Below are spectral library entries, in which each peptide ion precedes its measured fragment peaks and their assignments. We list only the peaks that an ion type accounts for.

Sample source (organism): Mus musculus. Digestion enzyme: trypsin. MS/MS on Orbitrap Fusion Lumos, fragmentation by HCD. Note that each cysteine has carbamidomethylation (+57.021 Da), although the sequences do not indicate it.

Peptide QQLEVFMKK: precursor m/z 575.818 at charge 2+
120.080	4	F immonium
129.102	45	y1-H2O
130.086	8	y1-NH3
147.113	19	y1
215.139	5	internal-LE-CO
239.115	13	b2-H2O
240.097	33	b2-NH3
243.134	14	internal-LE
247.143	3	internal-VF
257.124	12	b2
257.196	5	y2-H2O
260.142	11	internal-MK
275.208	26	y2
342.202	4	internal-LEV
352.199	5	b3-H2O
353.181	23	b3-NH3
370.210	3	b3
376.184	5	internal-EVF
382.212	2	y6-H2O²⁺
406.248	15	y3
447.759	5	y7²⁺
481.238	8	b4-H2O
482.224	17	b4-NH3
553.317	29	y4
566.813	80	parent-H2O²⁺
567.310	100	parent-NH3²⁺
580.309	12	b5-H2O
581.295	10	b5-NH3
652.386	25	y5
727.377	19	b6-H2O
763.411	6	y6-H2O
781.427	30	y6
858.417	12	b7-H2O
894.511	34	y7
986.512	7	b8-H2O
1022.566	3	y8
Chance of being right: 0.99

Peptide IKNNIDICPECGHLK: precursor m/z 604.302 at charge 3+
129.102	23	y1-H2O
133.043	32	C(cam) immonium
147.113	4	y1
227.103	5	internal-PE
242.184	7	b2
349.690	5	b6²⁺
420.706	25	y7²⁺
492.209	5	y8-NH3²⁺
500.723	11	y8²⁺
614.314	15	y5
681.363	9	b6-NH3
694.303	13	internal-PECGHL
698.382	35	b6
743.351	7	y6
794.447	6	b7-NH3
811.468	20	b7
840.402	100	y7
1000.429	14	y8
1228.551	7	y10
Chance of being right: 0.99